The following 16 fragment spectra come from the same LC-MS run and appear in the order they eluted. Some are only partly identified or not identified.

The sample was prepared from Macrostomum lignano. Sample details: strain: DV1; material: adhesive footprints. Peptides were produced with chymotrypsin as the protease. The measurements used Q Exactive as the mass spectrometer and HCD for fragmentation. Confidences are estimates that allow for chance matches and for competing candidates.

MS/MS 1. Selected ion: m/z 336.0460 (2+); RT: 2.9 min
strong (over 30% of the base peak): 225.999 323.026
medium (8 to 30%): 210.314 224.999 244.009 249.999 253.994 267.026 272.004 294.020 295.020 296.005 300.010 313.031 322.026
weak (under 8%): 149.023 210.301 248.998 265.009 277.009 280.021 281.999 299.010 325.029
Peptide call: unidentified

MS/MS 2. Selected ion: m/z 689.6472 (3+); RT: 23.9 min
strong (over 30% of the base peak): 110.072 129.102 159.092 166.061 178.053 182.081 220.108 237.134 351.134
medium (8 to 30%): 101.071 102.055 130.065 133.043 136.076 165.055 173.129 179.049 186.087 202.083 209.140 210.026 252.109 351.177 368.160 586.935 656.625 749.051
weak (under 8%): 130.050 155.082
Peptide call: no confident match

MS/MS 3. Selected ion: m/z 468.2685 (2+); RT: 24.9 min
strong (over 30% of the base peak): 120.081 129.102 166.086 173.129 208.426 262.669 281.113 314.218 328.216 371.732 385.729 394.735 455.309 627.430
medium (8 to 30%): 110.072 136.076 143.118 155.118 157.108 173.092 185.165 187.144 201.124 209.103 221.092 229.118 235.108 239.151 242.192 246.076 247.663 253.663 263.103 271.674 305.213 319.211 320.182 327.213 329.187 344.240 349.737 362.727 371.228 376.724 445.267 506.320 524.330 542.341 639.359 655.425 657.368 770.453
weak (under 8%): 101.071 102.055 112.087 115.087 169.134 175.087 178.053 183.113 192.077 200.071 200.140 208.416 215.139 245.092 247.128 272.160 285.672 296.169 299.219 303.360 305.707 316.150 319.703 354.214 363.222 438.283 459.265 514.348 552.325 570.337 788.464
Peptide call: RVAKSIDF - favoured
Explained peaks: imm(F) 120.081; y1 166.086; y2 281.113; int. SI-CO 173.129; b4 455.309; b7²⁺ 385.729; a6 627.430; b5-H2O²⁺ 262.669; b6²⁺ 328.216; b5 542.341; b5-H2O 524.330; int. SI 201.124; b6 655.425; b5²⁺ 271.674; b3 327.213; y2-H2O 263.103; b7 770.453; b6-H2O²⁺ 319.211; int. ID 229.118; b7-H2O²⁺ 376.724; b2-NH3 239.151; a3 299.219; a5 514.348; precursor-H2O²⁺ 459.265; b6-NH3²⁺ 319.703; int. AK 200.140; b4-NH3 438.283; int. SID 316.150; int. SI-H2O 183.113; imm(R-NH3) 112.087

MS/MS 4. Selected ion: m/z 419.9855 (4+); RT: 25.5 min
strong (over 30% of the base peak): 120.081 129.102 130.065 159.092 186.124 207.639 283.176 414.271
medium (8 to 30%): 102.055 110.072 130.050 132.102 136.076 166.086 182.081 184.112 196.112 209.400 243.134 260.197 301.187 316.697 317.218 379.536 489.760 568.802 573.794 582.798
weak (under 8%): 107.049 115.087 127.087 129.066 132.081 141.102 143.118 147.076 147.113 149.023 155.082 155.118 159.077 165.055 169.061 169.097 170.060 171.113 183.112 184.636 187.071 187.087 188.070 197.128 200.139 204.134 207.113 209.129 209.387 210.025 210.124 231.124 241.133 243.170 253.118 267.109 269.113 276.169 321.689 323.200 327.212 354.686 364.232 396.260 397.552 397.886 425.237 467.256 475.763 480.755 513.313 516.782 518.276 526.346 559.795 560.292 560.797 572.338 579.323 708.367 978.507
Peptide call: VARAKHEGEWVPGKL - secure
Chemical formula: C76H121N23O20; Share of listed intensity explained: 39%
Explained peaks: y4 414.271; y4²⁺ 207.639; imm(W) 159.092; int. PGK 283.176; b10²⁺ 582.798; b9²⁺ 489.760; y3 317.218; y1 132.102; y2 260.197; imm(H) 110.072; imm(E) 102.055; b10-H2O²⁺ 573.794; b6-H2O²⁺ 323.200; b8²⁺ 425.237; y4-H2O 396.260; b5 526.346; b9-H2O²⁺ 480.755; a2 143.118; b3 327.212; y2-NH3 243.170; b2 171.113; b9 978.507

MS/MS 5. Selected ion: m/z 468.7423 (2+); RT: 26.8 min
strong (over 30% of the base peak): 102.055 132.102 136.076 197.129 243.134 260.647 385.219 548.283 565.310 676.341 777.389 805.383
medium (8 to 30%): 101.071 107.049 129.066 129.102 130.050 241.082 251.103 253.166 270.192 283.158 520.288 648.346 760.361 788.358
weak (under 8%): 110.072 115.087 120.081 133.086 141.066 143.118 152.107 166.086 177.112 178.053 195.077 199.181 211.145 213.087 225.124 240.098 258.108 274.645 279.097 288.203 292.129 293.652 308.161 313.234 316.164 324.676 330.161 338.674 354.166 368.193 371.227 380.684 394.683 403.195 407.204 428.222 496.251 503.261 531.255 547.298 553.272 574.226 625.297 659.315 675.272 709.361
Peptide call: LRDYQEL - uncertain
Explained peaks: y1 132.102; y2-H2O 243.134; b5 676.341; b4 548.283; b3 385.219; a6 777.389; imm(Y) 136.076; imm(E) 102.055; b6 805.383; a5 648.346; b2-NH3 253.166; a4 520.288; imm(Q) 101.071; b2 270.192; b6-NH3 788.358; int. DY-CO 251.103; b3-NH3 368.193; b5²⁺ 338.674; b5-NH3 659.315; b4-NH3 531.255; int. DY 279.097; b4²⁺ 274.645; int. QE-H2O 240.098; int. QE 258.108; b6²⁺ 403.195; int. YQ 292.129; b5-NH3²⁺ 330.161; b6-NH3²⁺ 394.683

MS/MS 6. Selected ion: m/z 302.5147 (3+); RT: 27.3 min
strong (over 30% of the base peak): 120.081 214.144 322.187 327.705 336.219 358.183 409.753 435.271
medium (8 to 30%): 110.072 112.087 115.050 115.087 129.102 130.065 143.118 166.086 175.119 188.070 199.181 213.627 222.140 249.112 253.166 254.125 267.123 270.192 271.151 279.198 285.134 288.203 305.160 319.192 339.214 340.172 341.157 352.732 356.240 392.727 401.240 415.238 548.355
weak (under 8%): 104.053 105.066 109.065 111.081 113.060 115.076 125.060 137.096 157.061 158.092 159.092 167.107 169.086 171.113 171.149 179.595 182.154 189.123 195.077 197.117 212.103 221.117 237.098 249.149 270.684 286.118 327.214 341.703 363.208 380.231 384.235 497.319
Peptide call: SNRIIRF - secure
Chemical formula: C40H68N14O10; Share of listed intensity explained: 33%
Explained peaks: y6²⁺ 409.753; y3 435.271; y2 322.187; imm(F) 120.081; b3 358.183; y6-NH3²⁺ 401.240; y2-NH3 305.160; y5²⁺ 352.732; imm(R-NH3) 112.087; y4 548.355; y1 166.086; b3-NH3 341.157; b3-H2O 340.172; int. NRI 384.235; int. NRII 497.319; b3²⁺ 179.595

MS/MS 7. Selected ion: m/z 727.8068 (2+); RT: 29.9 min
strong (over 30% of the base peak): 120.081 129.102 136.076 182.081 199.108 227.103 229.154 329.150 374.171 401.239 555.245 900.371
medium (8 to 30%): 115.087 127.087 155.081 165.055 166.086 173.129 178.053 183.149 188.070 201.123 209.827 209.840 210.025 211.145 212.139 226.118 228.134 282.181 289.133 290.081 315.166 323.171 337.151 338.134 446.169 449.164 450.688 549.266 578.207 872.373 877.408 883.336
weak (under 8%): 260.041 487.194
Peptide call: C(+57.02)KC(+57.02)EPPQPEFY - secure
Chemical formula: C64H91N15O20S2; Share of listed intensity explained: 46%
Explained peaks: imm(F) 120.081; y1 182.081; y2 329.150; imm(Y) 136.076; b7 900.371; int. PEF 374.171; y4 555.245; int. PPQ 323.171; y7 877.408; b4 578.207; int. PPQPE 549.266; a7 872.373; b5²⁺ 338.134; b2 289.133; b7²⁺ 450.688; b7-NH3 883.336; b3 449.164

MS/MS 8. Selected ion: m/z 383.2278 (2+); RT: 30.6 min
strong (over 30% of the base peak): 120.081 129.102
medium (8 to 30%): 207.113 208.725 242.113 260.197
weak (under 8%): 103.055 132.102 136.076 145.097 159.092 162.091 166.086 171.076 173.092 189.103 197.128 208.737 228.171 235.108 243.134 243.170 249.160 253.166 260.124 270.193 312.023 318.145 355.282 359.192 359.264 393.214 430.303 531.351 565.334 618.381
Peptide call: FSTAVKL - secure
Chemical formula: C36H60N8O10; Share of listed intensity explained: 66%
Explained peaks: imm(F) 120.081; y2 260.197; a2 207.113; int. STA-H2O 242.113; y1 132.102; int. VK 228.171; y6 618.381; y5 531.351; int. TA 173.092; int. STA 260.124; y3 359.264; b2 235.108; y4 430.303; b3-H2O 318.145; int. TA-CO 145.097; y2-NH3 243.170; int. STAV 359.192

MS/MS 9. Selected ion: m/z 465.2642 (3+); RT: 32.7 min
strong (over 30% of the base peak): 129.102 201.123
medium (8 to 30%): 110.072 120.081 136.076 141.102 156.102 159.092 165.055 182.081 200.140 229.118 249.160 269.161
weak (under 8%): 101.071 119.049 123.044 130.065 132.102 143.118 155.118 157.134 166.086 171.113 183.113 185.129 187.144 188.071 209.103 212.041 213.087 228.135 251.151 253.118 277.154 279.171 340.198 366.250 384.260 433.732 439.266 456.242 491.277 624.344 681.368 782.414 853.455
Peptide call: DILAKATGGQVAHL - secure
Chemical formula: C61H104N18O19; Share of listed intensity explained: 53%
Explained peaks: a2 201.123; imm(H) 110.072; y2 269.161; int. AK 200.140; b2 229.118; y9 853.455; y3 340.198; int. LAKA 384.260; y10²⁺ 491.277; int. AH 209.103; int. VA-CO 143.118; y8 782.414; y7 681.368; int. LA-CO 157.134; y4 439.266; y1 132.102; int. LA 185.129; y6 624.344; y2-H2O 251.151; imm(Q) 101.071; int. QV 228.135; int. VA 171.113

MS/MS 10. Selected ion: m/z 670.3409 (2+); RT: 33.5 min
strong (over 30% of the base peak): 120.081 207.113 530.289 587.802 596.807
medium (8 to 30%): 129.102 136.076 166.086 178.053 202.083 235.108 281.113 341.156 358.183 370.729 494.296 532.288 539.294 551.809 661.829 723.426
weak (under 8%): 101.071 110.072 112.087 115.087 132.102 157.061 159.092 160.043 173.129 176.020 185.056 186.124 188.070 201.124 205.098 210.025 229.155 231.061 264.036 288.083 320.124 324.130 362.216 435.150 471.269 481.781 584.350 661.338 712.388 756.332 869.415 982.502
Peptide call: SNRIIRFGDDF - secure
Chemical formula: C59H90N18O18; Share of listed intensity explained: 51%
Explained peaks: b9²⁺ 530.289; b10²⁺ 587.802; imm(F) 120.081; y1 166.086; b6²⁺ 370.729; b3-NH3 341.156; b3 358.183; b6-NH3 723.426; b2 202.083; y2 281.113; precursor-NH3²⁺ 661.829; b5 584.350; y8 982.502; precursor-H2O²⁺ 661.338; y7 869.415; y4-H2O 435.150; b2-NH3 185.056; int. GDD 288.083; int. FGD 320.124; y6 756.332; int. DD 231.061; b4 471.269; imm(R-NH3) 112.087; int. FG 205.098; b6-NH3²⁺ 362.216

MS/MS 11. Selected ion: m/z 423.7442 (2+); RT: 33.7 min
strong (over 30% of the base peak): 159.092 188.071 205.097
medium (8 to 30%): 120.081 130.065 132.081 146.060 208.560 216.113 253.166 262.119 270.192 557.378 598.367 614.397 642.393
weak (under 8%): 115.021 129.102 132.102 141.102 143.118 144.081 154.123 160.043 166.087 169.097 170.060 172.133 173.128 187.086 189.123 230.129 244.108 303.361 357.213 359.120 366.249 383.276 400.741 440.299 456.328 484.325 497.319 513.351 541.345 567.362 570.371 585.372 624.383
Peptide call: LRITTGW - probable
Chemical formula: C39H63N11O10; Share of listed intensity explained: 44%
Explained peaks: imm(W) 159.092; y1 205.097; b6 642.393; y2 262.119; b2-NH3 253.166; a6 614.397; b2 270.192; a5 557.378; b5 585.372; y2-H2O 244.108; y1-H2O 187.086; b4 484.325; b5-H2O 567.362; b6-H2O 624.383; a4 456.328; b3 383.276; b3-NH3 366.249

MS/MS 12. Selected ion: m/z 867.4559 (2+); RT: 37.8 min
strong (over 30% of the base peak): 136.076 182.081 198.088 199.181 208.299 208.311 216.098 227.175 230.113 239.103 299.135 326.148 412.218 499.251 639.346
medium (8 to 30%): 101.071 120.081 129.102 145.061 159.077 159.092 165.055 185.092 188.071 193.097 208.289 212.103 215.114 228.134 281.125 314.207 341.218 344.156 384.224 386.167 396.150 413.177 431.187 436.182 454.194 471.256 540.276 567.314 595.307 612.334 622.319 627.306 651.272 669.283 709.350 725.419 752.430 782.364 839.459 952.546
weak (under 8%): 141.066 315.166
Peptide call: IISPSNIQVIGGTQSGY - secure
Chemical formula: C76H124N20O26; Share of listed intensity explained: 58%
Explained peaks: y1 182.081; a2 199.181; imm(Y) 136.076; b2 227.175; int. GGT-H2O 198.088; y2 239.103; int. PSNI 412.218; int. PSN 299.135; int. GGT 216.098; int. PSNIQV 639.346; y4-H2O 436.182; int. SPSN 386.167; b3 314.207; imm(Q) 101.071; int. PSNIQ 540.276; int. IGG 228.134; y7 669.283; int. GGTQ 344.156; int. IQV 341.218; y8 782.364; b6 612.334; b9 952.546; b7 725.419; int. PSN-H2O 281.125; b6-NH3 595.307; y7-H2O 651.272; y4 454.194; int. SNI 315.166

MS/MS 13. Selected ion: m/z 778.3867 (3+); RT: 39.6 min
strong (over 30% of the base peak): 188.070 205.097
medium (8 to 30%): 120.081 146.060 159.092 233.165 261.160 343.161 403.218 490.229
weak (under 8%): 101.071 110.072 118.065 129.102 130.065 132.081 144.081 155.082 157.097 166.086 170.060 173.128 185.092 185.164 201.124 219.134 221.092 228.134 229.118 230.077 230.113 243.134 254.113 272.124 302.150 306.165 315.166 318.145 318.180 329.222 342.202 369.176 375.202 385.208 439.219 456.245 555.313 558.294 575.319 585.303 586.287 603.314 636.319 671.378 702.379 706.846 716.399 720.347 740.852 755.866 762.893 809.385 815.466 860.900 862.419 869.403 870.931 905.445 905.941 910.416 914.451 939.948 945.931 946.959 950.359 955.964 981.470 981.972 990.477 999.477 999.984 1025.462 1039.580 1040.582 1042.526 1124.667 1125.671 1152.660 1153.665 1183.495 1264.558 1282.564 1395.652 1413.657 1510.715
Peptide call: FINDLIVKSNQHDTDSTSLW - secure
Chemical formula: C103H157N27O35; Share of listed intensity explained: 44%
Explained peaks: y1 205.097; a2 233.165; imm(F) 120.081; imm(W) 159.092; b4 490.229; int. IND 343.161; b2 261.160; y2 318.180; b5 603.314; int. INDL 456.245; b15²⁺ 870.931; a5 575.319; b18-H2O²⁺ iso1 999.984; b6 716.399; b3 375.202; imm(H) 110.072; b18-H2O²⁺ 999.477; b13²⁺ 762.893; imm(Q) 101.071; b16²⁺ 914.451; b5-NH3 586.287; int. DLI 342.202; b16-NH3²⁺ 905.941; b7 815.466; b15-NH3²⁺ 862.419; b17-H2O²⁺ 955.964; y14²⁺ 809.385; b5-H2O 585.303; b16-H2O²⁺ 905.445

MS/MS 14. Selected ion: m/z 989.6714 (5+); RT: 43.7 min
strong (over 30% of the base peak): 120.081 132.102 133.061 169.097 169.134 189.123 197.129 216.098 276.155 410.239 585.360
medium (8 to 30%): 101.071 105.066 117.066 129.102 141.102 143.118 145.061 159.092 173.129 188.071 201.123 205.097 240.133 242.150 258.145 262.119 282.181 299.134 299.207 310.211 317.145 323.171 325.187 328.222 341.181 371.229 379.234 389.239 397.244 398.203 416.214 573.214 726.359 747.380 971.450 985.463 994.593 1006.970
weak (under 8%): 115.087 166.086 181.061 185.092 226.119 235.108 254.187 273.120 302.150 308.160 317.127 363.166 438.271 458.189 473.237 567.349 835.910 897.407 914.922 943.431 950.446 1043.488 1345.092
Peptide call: none found

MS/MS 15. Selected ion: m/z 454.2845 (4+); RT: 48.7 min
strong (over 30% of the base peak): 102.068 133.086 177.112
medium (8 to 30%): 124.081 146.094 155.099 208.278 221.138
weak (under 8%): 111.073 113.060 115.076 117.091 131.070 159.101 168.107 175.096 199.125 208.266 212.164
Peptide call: no peptide assigned

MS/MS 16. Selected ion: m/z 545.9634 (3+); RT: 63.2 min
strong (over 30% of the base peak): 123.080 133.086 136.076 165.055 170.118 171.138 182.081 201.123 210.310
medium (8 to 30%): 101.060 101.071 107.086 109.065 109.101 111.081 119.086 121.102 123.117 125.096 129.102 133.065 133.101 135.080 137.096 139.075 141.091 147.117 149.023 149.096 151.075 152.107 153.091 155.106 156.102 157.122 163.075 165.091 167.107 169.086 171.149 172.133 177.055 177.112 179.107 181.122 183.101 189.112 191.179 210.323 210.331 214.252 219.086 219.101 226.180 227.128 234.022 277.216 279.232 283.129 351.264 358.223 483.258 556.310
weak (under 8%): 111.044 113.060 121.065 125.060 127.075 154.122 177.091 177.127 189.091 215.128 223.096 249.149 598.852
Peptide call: no confident match